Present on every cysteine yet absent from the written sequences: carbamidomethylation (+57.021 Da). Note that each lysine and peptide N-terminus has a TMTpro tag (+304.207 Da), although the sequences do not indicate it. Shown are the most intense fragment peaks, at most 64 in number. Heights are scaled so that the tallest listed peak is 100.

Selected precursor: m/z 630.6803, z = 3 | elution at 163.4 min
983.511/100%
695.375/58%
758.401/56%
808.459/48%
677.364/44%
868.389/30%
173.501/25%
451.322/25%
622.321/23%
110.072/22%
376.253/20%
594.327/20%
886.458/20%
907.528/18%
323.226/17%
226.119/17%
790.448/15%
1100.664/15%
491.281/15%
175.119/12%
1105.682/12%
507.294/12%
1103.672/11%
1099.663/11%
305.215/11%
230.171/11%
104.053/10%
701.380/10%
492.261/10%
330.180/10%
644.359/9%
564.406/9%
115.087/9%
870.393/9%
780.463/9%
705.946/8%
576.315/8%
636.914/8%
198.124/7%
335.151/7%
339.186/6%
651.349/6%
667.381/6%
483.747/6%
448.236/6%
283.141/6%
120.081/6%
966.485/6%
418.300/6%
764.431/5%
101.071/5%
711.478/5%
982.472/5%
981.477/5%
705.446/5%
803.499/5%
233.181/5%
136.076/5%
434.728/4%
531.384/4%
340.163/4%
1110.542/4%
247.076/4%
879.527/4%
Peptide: AMSTLVPQGGPVLCR
Assignment confidence: 99%
Mods: only the fixed ones | Error: +0.2 ppm | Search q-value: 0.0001 | Protein's organism: Mus musculus | Order taken from the database: P11-V12
Annotated peaks:
983.511/100% [y9]
695.375/58% [b4]
758.401/56% [y7]
808.459/48% [b5]
677.364/44% [b4-H2O]
868.389/30% [?]
173.501/25% [?]
451.322/25% [?]
622.321/23% [?]
110.072/22% [?]
376.253/20% [b1]
594.327/20% [b3]
886.458/20% [y8]
907.528/18% [b6]
323.226/17% [?]
226.119/17% [internal-PQ]
790.448/15% [b5-H2O]
1100.664/15% [?]
491.281/15% [?]
175.119/12% [y1]
1105.682/12% [?]
507.294/12% [b2]
1103.672/11% [?]
1099.663/11% [?]
305.215/11% [tag ion]
230.171/11% [?]
104.053/10% [immonium M]
701.380/10% [y6]
492.261/10% [y9++]
330.180/10% [?]
644.359/9% [y5]
564.406/9% [?]
115.087/9% [?]
870.393/9% [?]
780.463/9% [a5]
705.946/8% [?]
576.315/8% [b3-H2O]
636.914/8% [?]
198.124/7% [internal-PQ-CO]
335.151/7% [y2]
339.186/6% [?]
651.349/6% [?]
667.381/6% [a4]
483.747/6% [y9-NH3++]
448.236/6% [y3]
283.141/6% [internal-PQG]
120.081/6% [?]
966.485/6% [y9-NH3]
418.300/6% [?]
764.431/5% [?]
101.071/5% [immonium Q]
711.478/5% [?]
982.472/5% [?]
981.477/5% [?]
705.446/5% [?]
803.499/5% [?]
233.181/5% [?]
136.076/5% [?]
434.728/4% [?]
531.384/4% [?]
340.163/4% [internal-PQGG]
1110.542/4% [?]
247.076/4% [?]
879.527/4% [a6]

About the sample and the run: Origin (species): Mus musculus. Protease for the digest: trypsin. Note that the data were acquired on Orbitrap Fusion with HCD fragmentation.